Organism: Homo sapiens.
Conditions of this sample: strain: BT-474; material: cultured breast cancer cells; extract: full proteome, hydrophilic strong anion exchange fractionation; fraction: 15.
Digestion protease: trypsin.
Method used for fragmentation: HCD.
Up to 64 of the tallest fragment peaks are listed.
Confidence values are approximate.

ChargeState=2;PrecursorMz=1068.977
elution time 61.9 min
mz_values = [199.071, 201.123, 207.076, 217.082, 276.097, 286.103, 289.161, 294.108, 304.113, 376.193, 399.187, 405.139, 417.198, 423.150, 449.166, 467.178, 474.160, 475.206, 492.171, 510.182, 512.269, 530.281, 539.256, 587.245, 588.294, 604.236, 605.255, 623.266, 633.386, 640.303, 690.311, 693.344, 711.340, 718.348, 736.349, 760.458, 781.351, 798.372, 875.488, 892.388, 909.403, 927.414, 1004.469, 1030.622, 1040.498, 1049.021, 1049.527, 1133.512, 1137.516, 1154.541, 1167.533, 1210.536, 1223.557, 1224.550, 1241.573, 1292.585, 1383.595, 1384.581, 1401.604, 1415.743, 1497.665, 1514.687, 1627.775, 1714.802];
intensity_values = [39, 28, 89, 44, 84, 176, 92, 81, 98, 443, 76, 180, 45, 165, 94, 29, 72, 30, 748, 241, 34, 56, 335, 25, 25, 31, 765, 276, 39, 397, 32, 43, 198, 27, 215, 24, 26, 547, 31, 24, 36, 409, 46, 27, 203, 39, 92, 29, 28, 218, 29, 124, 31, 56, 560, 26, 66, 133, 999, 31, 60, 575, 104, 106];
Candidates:
* (+43.01)-YSESLLC(+57.02)SNLESATYSNR, almost certain
Mods: carbamylation on the N-terminus and carbamidomethylation on C7 | Chemical formula: C88H137N25O35S | Monoisotopic mass: 2135.9430 Da | Backbone bonds with an ion: 16 of 17 | Source protein: Mitochondrial import receptor subunit TOM34 (TOMM34, Q15785) | Protein's organism: Homo sapiens | Neutral mass: 2135.939 Da | Stretches of unproven order: N17-R18
Ion assignments: 199.071 is internal-SE-H2O, 201.123 is internal-SL, 207.076 is b1, 217.082 is internal-SE, 276.097 is b2-H2O, 286.103 is internal-SES-H2O, 289.161 is y2, 294.108 is b2, 304.113 is internal-SES, 376.193 is y3, 405.139 is b3-H2O, 417.198 is internal-SESL, 423.150 is b3, 492.171 is b4-H2O, 510.182 is b4, 539.256 is y4, 605.255 is b5-H2O, 623.266 is b5, 640.303 is y5, 711.340 is y6, 736.349 is b6, 781.351 is y7-NH3, 798.372 is y7, 909.403 is y8-H2O, 927.414 is y8, 1040.498 is y9, 1137.516 is y10-NH3, 1154.541 is y10, 1210.536 is b10, 1223.557 is y11-H2O, 1224.550 is y11-NH3, 1241.573 is y11, 1383.595 is y12-H2O, 1384.581 is y12-NH3, 1401.604 is y12, 1514.687 is y13, 1627.775 is y14, 1714.802 is y15